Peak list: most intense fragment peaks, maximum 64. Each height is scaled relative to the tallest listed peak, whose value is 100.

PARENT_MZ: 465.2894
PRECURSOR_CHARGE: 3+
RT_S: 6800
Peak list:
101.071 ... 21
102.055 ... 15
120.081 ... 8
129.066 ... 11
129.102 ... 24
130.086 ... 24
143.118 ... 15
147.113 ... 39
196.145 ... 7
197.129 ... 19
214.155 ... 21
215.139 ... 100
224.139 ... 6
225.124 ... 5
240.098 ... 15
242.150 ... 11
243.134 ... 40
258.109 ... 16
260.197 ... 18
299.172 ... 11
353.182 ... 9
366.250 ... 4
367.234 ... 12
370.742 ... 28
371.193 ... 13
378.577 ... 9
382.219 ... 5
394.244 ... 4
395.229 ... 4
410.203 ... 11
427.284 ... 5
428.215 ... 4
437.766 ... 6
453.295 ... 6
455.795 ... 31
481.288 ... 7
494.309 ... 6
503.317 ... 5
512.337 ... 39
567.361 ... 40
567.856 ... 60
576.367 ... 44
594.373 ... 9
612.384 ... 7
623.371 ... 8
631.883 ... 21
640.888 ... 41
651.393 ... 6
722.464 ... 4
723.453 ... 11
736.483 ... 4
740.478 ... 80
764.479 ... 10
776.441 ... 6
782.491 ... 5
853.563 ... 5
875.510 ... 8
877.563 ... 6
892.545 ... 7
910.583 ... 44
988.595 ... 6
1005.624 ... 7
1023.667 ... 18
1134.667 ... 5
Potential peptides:
- LEQLGIPRQVLK (almost certain, 99%)
Molecular formula: C63H112N18O17; Explained intensity: 76%; Order not fixed by the main ion series: P7-V10
Annotated peaks: 215.139 a2 | 740.478 y6 | 567.856 y10-17^2 | 910.583 y8 | 576.367 y10^2 | 640.888 y11^2 | 243.134 b2 | 512.337 y9^2 | 147.113 y1 | 455.795 y8^2 | 370.742 y6^2 | 129.102 y1-18 | 130.086 y1-17 | 214.155 QL-28 internal | 101.071 imm. Q | 631.883 y11-18^2 | 260.197 y2 | 1023.667 y9 | 258.109 EQ internal | 102.055 imm. E | 240.098 EQ-18 internal | 371.193 b3 | 242.150 QL internal | 723.453 y6-17 | 299.172 QLG internal | 594.373 PRQVL internal | 353.182 b3-18 | 481.288 PRQV internal | 1134.667 b10 | 382.219 PRQ internal | 225.124 b2-18 | 427.284 y7^2 | 853.563 y7 | 428.215 EQLG internal

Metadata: Source organism: Homo sapiens. Experimental condition: method: Q Exactive, LC-MS/MS. Proteolysis: trypsin. MS/MS fragmentation: HCD.